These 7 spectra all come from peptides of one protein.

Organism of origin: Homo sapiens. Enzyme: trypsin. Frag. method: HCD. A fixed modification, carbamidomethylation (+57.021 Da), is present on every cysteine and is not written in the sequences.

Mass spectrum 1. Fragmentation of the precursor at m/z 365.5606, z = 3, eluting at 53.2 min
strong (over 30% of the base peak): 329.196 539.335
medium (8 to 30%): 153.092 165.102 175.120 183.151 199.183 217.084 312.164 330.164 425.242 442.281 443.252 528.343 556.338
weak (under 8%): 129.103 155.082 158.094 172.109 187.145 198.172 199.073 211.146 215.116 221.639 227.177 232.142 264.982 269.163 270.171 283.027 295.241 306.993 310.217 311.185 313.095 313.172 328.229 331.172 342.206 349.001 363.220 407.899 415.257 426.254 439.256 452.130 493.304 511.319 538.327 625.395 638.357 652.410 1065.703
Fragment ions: y1 175.120, y2 232.142, y3 329.196, y3²⁺ 165.102, y4 442.281, y5 539.335, y5²⁺ 270.171, b2 227.177, b3 342.206, b4 443.252, b5 556.338, y1-NH3 158.094, y2-NH3 215.116, y3-H2O 311.185, b4-H2O 425.242, b5-H2O 538.327, a2 199.183, a4 415.257, a5 528.343, int. PG 155.082, int. LP-CO 183.151, int. DT-H2O 199.073, int. LP 211.146, int. DT 217.084
Best candidate: LLDTLPLPGR
Confidence: high, 99%

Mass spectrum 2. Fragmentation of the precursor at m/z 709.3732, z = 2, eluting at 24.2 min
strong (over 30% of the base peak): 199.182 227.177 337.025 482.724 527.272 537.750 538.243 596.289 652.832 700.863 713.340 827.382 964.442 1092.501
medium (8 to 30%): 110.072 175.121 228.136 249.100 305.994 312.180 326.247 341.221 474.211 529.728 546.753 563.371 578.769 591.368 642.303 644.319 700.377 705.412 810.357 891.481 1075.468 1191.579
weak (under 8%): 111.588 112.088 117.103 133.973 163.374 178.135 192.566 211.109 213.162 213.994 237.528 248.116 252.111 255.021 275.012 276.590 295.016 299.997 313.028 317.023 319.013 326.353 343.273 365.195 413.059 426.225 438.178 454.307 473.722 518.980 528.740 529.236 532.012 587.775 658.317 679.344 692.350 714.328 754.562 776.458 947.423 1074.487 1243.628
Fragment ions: y1 175.121, y2 312.180, y3 426.225, y4 527.272, y5 642.303, y6 713.340, y7 827.382, y8 964.442, y8²⁺ 482.724, y9 1092.501, y9²⁺ 546.753, y10 1191.579, y10²⁺ 596.289, y11²⁺ 652.832, b2 227.177, b3 326.247, b4 454.307, b5 591.368, b6 705.412, b7 776.458, b8 891.481, b11 1243.628, y7-NH3 810.357, y8-NH3 947.423, y8-H2O²⁺ 473.722, y8-NH3²⁺ 474.211, y9-H2O 1074.487, y9-NH3 1075.468, y9-H2O²⁺ 537.750, y9-NH3²⁺ 538.243, y10-NH3²⁺ 587.775, y11-NH3²⁺ 644.319, a2 199.182, a5 563.371, p-H2O²⁺ 700.377, p-NH3²⁺ 700.863, int. LV 213.162, int. VQ 228.136, int. HN 252.111, int. LVQ 341.221, int. VQH 365.195, int. HNAD 438.178, H immonium 110.072, R-NH3 immonium 112.088
Best candidate: ILVQHNADTNHR
Confidence: high, 99%

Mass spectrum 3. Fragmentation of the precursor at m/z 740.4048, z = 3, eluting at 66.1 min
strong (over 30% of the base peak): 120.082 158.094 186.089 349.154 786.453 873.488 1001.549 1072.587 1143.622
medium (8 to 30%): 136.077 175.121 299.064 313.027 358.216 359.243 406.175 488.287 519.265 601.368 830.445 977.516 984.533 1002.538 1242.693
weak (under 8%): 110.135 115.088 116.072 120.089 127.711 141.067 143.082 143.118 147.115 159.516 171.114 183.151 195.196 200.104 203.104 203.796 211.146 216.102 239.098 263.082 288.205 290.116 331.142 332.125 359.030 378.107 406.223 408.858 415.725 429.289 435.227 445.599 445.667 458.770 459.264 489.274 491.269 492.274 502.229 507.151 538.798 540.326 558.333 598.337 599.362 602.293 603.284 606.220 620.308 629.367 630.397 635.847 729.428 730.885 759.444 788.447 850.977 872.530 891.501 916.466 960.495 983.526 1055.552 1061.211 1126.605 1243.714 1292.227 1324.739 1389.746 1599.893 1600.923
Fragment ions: y1 175.121, y2 288.205, y3 359.243, y4 488.287, y5 601.368, y6 729.428, y7 786.453, y8 873.488, y9 1001.549, y10 1072.587, y11 1143.622, y12 1242.693, y13 1389.746, y15 1599.893, y16²⁺ 850.977, b2 186.089, b3 349.154, b4 406.175, b5 519.265, b6 620.308, b8 830.445, b9 977.516, y9-H2O 983.526, y9-H2O²⁺ 492.274, y10-NH3 1055.552, y11-NH3 1126.605, b3-H2O 331.142, b3-NH3 332.125, b5-NH3 502.229, b6-H2O 602.293, b6-NH3 603.284, b9-NH3 960.495, a2 158.094, int. AA-CO 115.088, int. AA 143.082, int. GI-CO 143.118, int. GI 171.114, int. PL-CO 183.151, int. AQ 200.104, int. PL 211.146, int. QS 216.102, int. PLF 358.216, int. YGIT 435.227, int. TPLF 459.264, int. PLFVAA 599.362, F immonium 120.082, Y immonium 136.077
Best candidate: NAYGITPLFVAAQSGQLEALR
Confidence: high, 99%

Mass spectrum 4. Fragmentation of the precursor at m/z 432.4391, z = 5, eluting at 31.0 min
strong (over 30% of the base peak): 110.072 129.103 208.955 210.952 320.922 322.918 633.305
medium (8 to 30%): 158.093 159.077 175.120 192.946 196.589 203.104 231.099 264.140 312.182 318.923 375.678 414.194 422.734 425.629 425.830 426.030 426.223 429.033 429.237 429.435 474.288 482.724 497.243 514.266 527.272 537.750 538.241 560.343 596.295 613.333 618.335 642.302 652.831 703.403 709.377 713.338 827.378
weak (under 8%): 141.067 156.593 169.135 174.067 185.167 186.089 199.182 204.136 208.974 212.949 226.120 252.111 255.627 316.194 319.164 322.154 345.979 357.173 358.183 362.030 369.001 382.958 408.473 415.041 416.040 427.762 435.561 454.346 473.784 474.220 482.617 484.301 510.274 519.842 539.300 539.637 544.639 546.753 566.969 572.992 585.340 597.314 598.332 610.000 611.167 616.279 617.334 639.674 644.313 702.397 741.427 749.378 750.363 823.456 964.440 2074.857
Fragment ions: y1 175.120, y2 312.182, y2²⁺ 156.593, y3 426.223, y4 527.272, y4²⁺ 264.140, y5 642.302, y6 713.338, y6²⁺ 357.173, y7 827.378, y7²⁺ 414.194, y8 964.440, y8²⁺ 482.724, y8³⁺ 322.154, y9²⁺ 546.753, y10²⁺ 596.295, y11²⁺ 652.831, y11³⁺ 435.561, y12²⁺ 709.377, b5 514.266, b6 613.333, b7 741.427, b8²⁺ 427.762, b9²⁺ 484.301, b13³⁺ 482.617, b15³⁺ 544.639, y1-NH3 158.093, y4-NH3²⁺ 255.627, y9-H2O²⁺ 537.750, y9-NH3²⁺ 538.241, y11-NH3²⁺ 644.313, b2-NH3 226.120, b5-NH3 497.243, a6 585.340, p-NH3⁵⁺ 429.033, H immonium 110.072, p-NH3⁵⁺ M+1 429.237, p-NH3⁵⁺ M+2 429.435
Best candidate: KNAEAVKILVQHNADTNHR
Confidence: high, 99%

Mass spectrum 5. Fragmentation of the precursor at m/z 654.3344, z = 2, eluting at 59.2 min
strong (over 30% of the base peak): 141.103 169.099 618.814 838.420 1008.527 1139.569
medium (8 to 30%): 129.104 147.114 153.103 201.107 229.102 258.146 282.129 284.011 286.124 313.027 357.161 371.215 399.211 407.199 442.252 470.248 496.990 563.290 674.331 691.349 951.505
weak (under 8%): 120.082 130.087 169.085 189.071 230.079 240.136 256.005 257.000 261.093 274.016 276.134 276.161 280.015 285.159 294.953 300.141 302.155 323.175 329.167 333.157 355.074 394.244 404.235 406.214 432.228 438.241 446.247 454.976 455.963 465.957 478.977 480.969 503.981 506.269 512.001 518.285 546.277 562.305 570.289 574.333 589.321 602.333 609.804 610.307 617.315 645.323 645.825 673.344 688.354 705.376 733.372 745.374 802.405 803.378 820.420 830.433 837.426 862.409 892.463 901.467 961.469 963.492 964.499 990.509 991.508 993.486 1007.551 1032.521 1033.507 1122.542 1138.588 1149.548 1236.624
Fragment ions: y1 147.114, y2 276.161, y3 407.199, y4 506.269, y5 563.290, y6 691.349, y7 838.420, y8 951.505, y9 1008.527, y10 1139.569, y10²⁺ 570.289, y11 1236.624, y11²⁺ 618.814, b2 169.099, b3 300.141, b4 357.161, b5 470.248, b6 617.315, b7 745.374, b8 802.405, b9 901.467, b10 1032.521, y1-H2O 129.104, y1-NH3 130.087, y2-H2O 258.146, y6-NH3 674.331, y9-NH3 991.508, y10-NH3 1122.542, y11-NH3²⁺ 610.307, b3-H2O 282.129, a2 141.103, a4 329.167, a5 442.252, a6 589.321, p-H2O²⁺ 645.323, p-NH3²⁺ 645.825, int. MG 189.071, int. PM-CO 201.107, int. PM 229.102, int. MQ[Deamidated] 261.093, int. QGV 285.159, int. PMG 286.124, int. MGL 302.155, int. FQG 333.157, int. PMGL 399.211, int. FQGV 432.228, int. GLFQ 446.247, int. PMGLF 546.277, F immonium 120.082
Best candidate: APMGLFQGVMQ[Deamidated]K
Confidence: high, 99%

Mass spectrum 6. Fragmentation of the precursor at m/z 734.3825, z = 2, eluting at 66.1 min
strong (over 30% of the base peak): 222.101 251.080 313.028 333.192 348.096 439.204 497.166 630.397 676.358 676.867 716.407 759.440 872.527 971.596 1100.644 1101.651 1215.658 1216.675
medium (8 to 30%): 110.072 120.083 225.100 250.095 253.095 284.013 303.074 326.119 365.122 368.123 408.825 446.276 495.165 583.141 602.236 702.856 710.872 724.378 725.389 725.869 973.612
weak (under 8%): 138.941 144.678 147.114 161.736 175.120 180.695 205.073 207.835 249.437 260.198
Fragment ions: y1 175.120, y3 333.192, y4 446.276, y6 630.397, y7 759.440, y8 872.527, y9 971.596, y10 1100.644, y11 1215.658, y12²⁺ 676.867, b2 253.095, b3 368.123, b4 497.166, a2 225.100, p-NH3²⁺ 725.869, H immonium 110.072
Best candidate: N[Deamidated]HDEVLEALLSAR
Confidence: high, 99%

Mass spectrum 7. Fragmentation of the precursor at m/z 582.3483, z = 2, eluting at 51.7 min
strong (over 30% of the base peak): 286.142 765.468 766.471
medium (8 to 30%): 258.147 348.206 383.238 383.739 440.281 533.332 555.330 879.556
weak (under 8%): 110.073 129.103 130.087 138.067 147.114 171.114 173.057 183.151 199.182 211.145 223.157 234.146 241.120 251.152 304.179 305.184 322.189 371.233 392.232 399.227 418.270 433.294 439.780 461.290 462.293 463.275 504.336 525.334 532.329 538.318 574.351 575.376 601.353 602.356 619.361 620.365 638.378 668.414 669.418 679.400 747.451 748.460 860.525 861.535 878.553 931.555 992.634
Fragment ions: y1 147.114, y2 234.146, y3 305.184, y4 418.270, y5 555.330, y6 668.414, y7 765.468, y7²⁺ 383.238, y8 878.553, y8²⁺ 439.780, b2 173.057, b3 286.142, b4 399.227, y1-H2O 129.103, y1-NH3 130.087, y7-H2O 747.451, a3 258.147, a4 371.233, int. GL 171.114, int. LP-CO 183.151, int. LP 211.145, int. LH-CO 223.157, int. LH 251.152, int. HIA 322.189, int. PLH 348.206, int. LPLH 461.290, int. PLHIA 532.329, int. PLHIAS 619.361, H immonium 110.073
Best candidate: DGLLPLHIASK
Confidence: high, 99%

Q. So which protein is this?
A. Ankyrin repeat and SOCS box protein 2 (ASB2, Q96Q27).

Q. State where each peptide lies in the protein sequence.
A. APMGLFQGVMQK (81-92), KNAEAVKILVQHNADTNHR (216-234), ILVQHNADTNHR (223-234), NAYGITPLFVAAQSGQLEALR (268-288), DGLLPLHIASK (336-346), NHDEVLEALLSAR (380-392), LLDTLPLPGR (615-624).

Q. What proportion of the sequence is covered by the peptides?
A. That is 86 of 635 residues, so 14%.